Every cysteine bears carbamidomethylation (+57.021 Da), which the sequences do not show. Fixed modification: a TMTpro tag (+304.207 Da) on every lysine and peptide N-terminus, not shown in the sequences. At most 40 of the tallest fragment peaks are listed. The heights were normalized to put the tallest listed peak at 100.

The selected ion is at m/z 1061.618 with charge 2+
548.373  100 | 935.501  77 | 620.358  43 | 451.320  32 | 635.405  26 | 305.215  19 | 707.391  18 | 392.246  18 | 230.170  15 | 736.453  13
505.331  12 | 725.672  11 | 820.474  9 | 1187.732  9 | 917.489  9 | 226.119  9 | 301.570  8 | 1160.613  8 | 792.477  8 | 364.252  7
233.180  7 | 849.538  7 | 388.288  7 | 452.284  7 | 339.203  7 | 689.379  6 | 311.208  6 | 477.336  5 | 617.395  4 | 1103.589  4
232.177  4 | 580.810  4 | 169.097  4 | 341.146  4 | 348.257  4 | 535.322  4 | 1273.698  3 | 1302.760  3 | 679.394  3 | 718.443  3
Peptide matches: {"SLDSLDPAGLLTSPK": "confident"}
Mods: only the fixed ones
Bond coverage: 13 of 14
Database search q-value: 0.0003
Measured neutral mass: 2121.221 Da
Stretches of unproven order: P7-A8
Peak assignments: 169.097 [internal PA], 226.119 [internal PAG], 305.215 [tag ion], 339.203 [internal PAGL], 341.146 [internal DPAG], 364.252 [a1], 392.246 [b1], 451.320 [y1], 452.284 [internal PAGLL], 477.336 [a2], 505.331 [b2], 548.373 [y2], 617.395 [y3-H2O], 620.358 [b3], 635.405 [y3], 679.394 [a4], 689.379 [b4-H2O], 707.391 [b4], 718.443 [y4-H2O], 736.453 [y4], 792.477 [a5], 820.474 [b5], 849.538 [y5], 917.489 [b6-H2O], 935.501 [b6], 1103.589 [b8], 1160.613 [b9], 1187.732 [y9], 1273.698 [b10], 1302.760 [y10]

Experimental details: Taxon: Rattus norvegicus. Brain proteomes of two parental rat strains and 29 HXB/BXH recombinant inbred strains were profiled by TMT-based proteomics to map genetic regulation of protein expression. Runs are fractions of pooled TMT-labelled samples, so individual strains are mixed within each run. Sample details: material: whole brain. Digestion protease: trypsin. Acquired on Orbitrap Fusion with HCD.